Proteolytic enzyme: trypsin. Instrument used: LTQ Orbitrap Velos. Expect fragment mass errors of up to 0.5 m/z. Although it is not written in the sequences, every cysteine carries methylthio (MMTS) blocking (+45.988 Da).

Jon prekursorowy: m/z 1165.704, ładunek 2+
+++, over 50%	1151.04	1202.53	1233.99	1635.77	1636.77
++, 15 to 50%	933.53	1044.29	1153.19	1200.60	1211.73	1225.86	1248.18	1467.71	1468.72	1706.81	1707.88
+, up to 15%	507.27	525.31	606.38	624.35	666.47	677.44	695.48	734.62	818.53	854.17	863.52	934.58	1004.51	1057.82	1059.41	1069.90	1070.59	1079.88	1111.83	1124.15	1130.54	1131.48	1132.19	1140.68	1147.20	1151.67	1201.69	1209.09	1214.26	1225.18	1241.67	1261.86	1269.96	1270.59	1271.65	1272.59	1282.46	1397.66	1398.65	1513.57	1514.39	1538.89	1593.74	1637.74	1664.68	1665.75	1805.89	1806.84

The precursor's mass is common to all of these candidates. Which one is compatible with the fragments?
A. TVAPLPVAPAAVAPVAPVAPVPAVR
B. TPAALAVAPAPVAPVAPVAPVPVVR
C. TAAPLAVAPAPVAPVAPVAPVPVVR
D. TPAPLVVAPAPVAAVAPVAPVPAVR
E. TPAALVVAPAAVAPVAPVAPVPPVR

TAAPLAVAPAPVAPVAPVAPVPVVR (C).

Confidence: firm
Fragment matches:
ion	m/z
y17	1635.77
y17 13C	1636.77
y18	1706.81
y18 13C	1707.88
y15	1467.71
y15 13C	1468.72
y22++	1044.29
y12	1200.60
y9	933.53
y13	1271.65
b13	1130.54
b8	695.48
y18++	854.17
y12 13C	1201.69
b16	1397.66
y13 13C	1272.59
b19	1664.68
b16 13C	1398.65
b7	624.35
b10	863.52
b12	1059.41
b6-H2O	507.27
y19 13C	1806.84
y6	666.47
y10	1004.51
b7-H2O	606.38
y9 13C	934.58
y19	1805.89
b13 13C	1131.48
y15++	734.62
b19 13C	1665.75
b6	525.31
b18	1593.74
y16	1538.89